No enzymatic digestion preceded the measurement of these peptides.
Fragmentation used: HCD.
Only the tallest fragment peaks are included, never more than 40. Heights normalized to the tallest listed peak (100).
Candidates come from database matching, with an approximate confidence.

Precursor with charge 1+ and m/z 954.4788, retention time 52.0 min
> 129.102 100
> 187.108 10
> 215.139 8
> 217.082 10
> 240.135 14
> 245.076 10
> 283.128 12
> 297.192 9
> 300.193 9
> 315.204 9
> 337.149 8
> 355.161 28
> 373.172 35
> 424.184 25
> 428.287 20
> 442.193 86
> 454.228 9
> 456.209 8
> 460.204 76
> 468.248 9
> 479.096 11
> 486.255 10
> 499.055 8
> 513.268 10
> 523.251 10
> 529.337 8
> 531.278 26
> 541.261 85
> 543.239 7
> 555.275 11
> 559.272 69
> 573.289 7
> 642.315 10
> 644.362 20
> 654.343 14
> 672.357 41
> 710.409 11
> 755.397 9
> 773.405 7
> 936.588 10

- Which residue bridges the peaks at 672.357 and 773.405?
  Gap: 101.048 | Match: threonine (T) | Residue mass: 101.048

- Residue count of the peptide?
  8 residues long.

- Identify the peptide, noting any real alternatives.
  DEKSVITY [99%]

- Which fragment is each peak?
  b(4)-H2O	442.193
b(5)-H2O	541.261
b(4)	460.204
b(5)	559.272
b(6)	672.357
b(3)	373.172
a(5)	531.278
int. KSVI	428.287
a(6)	644.362
b(6)-H2O	654.343
y(2)	283.128
y(6)	710.409
a(2)	217.082
b(2)	245.076
int. SV	187.108
b(7)-H2O	755.397
int. SVI	300.193
int. KSV-H2O	297.192
int. KSV	315.204
int. IT	215.139
b(7)	773.405

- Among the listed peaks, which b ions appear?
  b2, b3, b4, b5, b6 and b7.

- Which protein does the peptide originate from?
  Dystonin (DST, Q03001), residues 239 to 246 (shared; other genes: 1).

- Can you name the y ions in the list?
  y2 and y6.

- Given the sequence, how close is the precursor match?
  The calculated value is m/z 954.4779, and the resulting error is +1.0 ppm.